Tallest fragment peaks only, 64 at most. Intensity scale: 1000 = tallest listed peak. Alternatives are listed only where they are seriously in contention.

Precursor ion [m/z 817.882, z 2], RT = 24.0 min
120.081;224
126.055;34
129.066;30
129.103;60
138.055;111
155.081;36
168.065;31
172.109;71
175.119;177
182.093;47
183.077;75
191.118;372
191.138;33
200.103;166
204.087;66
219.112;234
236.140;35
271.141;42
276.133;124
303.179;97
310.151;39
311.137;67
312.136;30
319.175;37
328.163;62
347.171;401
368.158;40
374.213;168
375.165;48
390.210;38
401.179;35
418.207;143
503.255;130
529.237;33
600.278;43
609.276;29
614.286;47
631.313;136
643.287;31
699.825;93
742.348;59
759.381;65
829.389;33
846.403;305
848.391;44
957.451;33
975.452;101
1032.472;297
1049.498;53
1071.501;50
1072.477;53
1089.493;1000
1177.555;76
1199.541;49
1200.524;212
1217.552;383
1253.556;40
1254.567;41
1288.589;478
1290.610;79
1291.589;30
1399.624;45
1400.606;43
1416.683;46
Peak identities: {"175.119": "y(1)", "303.179": "y(2)", "374.213": "y(3)", "503.255": "y(4)", "631.313": "y(5)", "759.381": "y(6)", "846.403": "y(7)", "975.452": "y(8)", "1032.472": "y(9)", "1089.493": "y(10)", "1217.552": "y(11)", "609.276": "y(11)^2+", "1288.589": "y(12)", "219.112": "b(2)", "347.171": "b(3)", "418.207": "b(4)", "614.286": "y(5)-NH3", "742.348": "y(6)-NH3", "829.389": "y(7)-NH3", "957.451": "y(8)-H2O", "1071.501": "y(10)-H2O", "1072.477": "y(10)-NH3", "1199.541": "y(11)-H2O", "1200.524": "y(11)-NH3", "600.278": "y(11)-H2O^2+", "1399.624": "y(13)-NH3", "699.825": "y(13)-H2O^2+", "401.179": "b(4)-NH3", "529.237": "b(5)-NH3", "643.287": "b(7)-NH3", "191.118": "a(2)", "319.175": "a(3)", "172.109": "int QA-CO", "200.103": "int QA", "276.133": "int FQ", "328.163": "int QAQ", "120.081": "immonium F"}
ID: AFQAQGGESQQEAQR
Confidence in the match: 0.99
Competing matches: -
Formula: C66H103N23O26; Calculated monoisotopic mass: 1633.7445 Da; Bond coverage: 13 of 14; Protein: Nuclear mitotic apparatus protein 1 (NUMA1, G1U6N8); Location: 1579-1593; Measured neutral mass: 1633.749 Da; Order not shown by the fragments: A1-F2

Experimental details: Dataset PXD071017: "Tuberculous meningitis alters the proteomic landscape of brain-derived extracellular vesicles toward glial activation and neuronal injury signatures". Sample origin: Oryctolagus cuniculus. Experimental condition: material: brain-derived extracellular vesicles. Proteolytic enzyme: trypsin. Spectrometer: Orbitrap Exploris 240.